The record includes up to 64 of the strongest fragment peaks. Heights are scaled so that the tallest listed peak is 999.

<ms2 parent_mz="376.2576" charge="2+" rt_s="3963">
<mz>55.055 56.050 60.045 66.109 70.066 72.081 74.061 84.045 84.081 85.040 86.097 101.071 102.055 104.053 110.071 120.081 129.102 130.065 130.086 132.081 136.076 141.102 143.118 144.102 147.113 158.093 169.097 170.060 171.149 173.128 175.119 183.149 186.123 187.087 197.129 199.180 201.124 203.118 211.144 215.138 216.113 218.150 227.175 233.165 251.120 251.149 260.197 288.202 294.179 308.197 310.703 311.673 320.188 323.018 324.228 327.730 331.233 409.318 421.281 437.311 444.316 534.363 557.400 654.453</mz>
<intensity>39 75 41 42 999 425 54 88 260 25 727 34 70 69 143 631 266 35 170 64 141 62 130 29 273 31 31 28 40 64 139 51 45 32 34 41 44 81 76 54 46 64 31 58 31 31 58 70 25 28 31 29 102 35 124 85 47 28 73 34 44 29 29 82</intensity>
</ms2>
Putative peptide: LPIPLAK (65%); PLIPLAK (25%)
Observed mass: 750.501 Da
Peak identities (first sequence):
* 147.113 = y1
* 218.150 = y2
* 331.233 = y3
* 211.144 = b2
* 324.228 = b3
* 421.281 = b4
* 534.363 = b5
* 129.102 = y1-18
* 130.086 = y1-17
* 201.124 = y2-17
* 183.149 = a2
* 308.197 = int. PIP
* 70.066 = P immonium
* 84.081 = K-17 immonium
* 86.097 = L/I immonium

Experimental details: The sample material stems from Mus musculus. The sample: genotype: wild type. Protease: trypsin. Tandem mass spectra were obtained on Q Exactive Plus by means of HCD fragmentation.